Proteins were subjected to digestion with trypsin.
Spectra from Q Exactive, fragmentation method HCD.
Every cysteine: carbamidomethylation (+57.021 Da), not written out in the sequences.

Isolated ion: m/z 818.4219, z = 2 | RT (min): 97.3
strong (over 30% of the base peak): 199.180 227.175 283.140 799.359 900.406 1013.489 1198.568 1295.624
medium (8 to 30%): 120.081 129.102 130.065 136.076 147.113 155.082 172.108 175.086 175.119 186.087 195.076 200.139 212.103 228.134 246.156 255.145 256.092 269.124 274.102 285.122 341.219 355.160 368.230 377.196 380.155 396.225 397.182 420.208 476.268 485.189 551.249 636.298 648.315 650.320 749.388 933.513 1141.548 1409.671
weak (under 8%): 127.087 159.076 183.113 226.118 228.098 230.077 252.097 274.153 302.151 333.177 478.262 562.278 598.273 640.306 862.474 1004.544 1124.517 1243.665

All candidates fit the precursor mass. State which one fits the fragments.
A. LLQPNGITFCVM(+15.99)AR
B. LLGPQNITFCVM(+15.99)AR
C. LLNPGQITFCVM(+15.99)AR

Pick C, LLNPGQITFCVM(+15.99)AR. b and y ions that find a matching peak: 8 for A, 8 for B and 12 for C.

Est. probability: 99%
Peak annotations: 175.119 = y1 +R; 246.156 = y2 +A; 799.359 = y6; 900.406 = y7 +T; 1013.489 = y8 +I; 1141.548 = y9 +Q; 1198.568 = y10 +G; 1295.624 = y11 +P; 648.315 = y11++; 1409.671 = y12 +N; 227.175 = b2 +LL; 341.219 = b3 +N; 1124.517 = y9-NH3; 562.278 = y9-H2O++; 478.262 = b5-NH3; 199.180 = a2; 127.087 = internal-PG-CO; 155.082 = internal-PG; 186.087 = internal-GQ; 200.139 = internal-LN-CO; 212.103 = internal-NP; 228.134 = internal-LN; 269.124 = internal-NPG; 283.140 = internal-PGQ; 396.225 = internal-PGQI; 397.182 = internal-NPGQ; 120.081 = Imm-F